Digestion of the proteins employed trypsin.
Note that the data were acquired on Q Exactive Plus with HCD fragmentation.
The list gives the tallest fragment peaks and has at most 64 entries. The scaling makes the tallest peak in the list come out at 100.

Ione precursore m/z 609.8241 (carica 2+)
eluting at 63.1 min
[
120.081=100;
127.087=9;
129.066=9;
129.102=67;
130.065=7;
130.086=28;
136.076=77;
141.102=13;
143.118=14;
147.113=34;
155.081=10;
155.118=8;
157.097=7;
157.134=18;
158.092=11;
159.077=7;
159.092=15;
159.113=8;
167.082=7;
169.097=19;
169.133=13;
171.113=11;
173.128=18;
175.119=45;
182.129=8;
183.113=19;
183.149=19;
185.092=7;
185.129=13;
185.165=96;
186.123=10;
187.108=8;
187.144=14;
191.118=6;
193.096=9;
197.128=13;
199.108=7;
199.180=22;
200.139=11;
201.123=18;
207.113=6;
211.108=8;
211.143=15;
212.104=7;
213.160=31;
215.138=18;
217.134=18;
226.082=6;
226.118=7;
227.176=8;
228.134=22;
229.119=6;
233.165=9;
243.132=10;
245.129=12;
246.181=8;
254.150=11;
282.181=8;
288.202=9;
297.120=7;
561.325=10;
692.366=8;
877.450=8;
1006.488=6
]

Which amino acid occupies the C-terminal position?
K, that is, lysine.

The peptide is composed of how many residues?
11 residues.

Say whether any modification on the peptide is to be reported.
No reportable modification.

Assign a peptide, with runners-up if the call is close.
VLENAMSDLVK
Reliability: 99%
Could also be: -

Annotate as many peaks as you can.
m/z 147.113: y_1
m/z 246.181: y_2
m/z 561.325: y_5
m/z 692.366: y_6
m/z 877.450: y_8
m/z 1006.488: y_9
m/z 213.160: b_2
m/z 129.102: y_1-H2O
m/z 130.086: y_1-NH3
m/z 185.165: a_2

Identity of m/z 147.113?
You are looking at y_1 at m/z 147.113, which corresponds to the last residue (K), charge 1+.

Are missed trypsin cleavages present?
Zero missed sites.

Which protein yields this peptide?
Large ribosomal subunit protein uL5 (rplE, A0A5S4EL01, Candidatus Accumulibacter), residues 49 to 59.